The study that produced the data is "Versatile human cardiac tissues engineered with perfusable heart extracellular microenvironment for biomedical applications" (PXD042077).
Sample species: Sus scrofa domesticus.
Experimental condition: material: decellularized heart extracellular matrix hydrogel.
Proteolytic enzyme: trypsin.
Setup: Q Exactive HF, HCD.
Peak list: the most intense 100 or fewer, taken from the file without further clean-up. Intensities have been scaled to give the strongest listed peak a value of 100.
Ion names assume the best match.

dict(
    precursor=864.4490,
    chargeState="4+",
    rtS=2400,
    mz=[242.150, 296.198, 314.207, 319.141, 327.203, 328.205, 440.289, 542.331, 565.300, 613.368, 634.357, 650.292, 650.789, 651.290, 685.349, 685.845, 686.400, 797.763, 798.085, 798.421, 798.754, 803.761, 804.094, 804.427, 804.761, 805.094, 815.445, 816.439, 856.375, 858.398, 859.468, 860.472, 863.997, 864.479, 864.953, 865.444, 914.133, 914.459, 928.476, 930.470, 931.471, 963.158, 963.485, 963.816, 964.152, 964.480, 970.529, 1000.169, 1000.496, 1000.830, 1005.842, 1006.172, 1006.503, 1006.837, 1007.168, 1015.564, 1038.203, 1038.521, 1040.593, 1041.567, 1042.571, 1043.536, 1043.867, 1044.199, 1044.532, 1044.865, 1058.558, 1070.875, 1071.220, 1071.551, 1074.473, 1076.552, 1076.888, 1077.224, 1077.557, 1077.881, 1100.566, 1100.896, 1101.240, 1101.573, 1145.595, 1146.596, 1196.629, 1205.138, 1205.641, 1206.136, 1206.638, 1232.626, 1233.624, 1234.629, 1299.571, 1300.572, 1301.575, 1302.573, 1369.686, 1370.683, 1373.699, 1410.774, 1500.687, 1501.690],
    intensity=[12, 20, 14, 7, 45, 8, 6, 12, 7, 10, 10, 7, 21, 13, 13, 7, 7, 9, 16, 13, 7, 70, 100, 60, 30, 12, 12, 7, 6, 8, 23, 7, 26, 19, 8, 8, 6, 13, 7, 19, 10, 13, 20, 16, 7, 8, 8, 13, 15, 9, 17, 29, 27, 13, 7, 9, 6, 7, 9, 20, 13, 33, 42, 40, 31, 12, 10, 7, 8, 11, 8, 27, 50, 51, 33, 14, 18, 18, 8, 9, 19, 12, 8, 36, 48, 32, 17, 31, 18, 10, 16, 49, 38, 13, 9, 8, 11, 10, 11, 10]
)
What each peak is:
- y6, 686.400
- y7, 815.445
- y8, 930.470
- y9, 1058.558
- y10, 1145.595
- y11, 1232.626
- y12, 1369.686
- y12²⁺, 685.349
- y21²⁺, 1205.138
- y21³⁺, 803.761
- y24³⁺, 914.133
- y25³⁺, 963.158
- y26³⁺, 1005.842
- y28³⁺, 1076.552
- b3, 327.203
- b4, 440.289
- y21-NH3²⁺, 1196.629
- b8-NH3, 914.459
- int. IQ, 242.150
- b3 iso1, 328.205
- y12²⁺ iso1, 685.845
- y21³⁺ iso1, 804.094
- y21³⁺ iso2, 804.427
- y21³⁺ iso3, 804.761
- y8 iso1, 931.471
- y25³⁺ iso1, 963.485
- y25³⁺ iso2, 963.816
- y25³⁺ iso3, 964.152
- y26³⁺ iso1, 1006.172
- y26³⁺ iso2, 1006.503
- y26³⁺ iso3, 1006.837
- y28³⁺ iso1, 1076.888
- y28³⁺ iso2, 1077.224
- y28³⁺ iso3, 1077.557
- y10 iso1, 1146.596
- y21²⁺ iso1, 1205.641
- y21²⁺ iso2, 1206.136
- y21²⁺ iso3, 1206.638
- y11 iso1, 1233.624
- y11 iso2, 1234.629
- y12 iso1, 1370.683
Leading candidate: [Carbamidomethyl]-VAVIQFSEDPRVEFLLNAHSSKDEVQNAVR
Confidence in the match: likely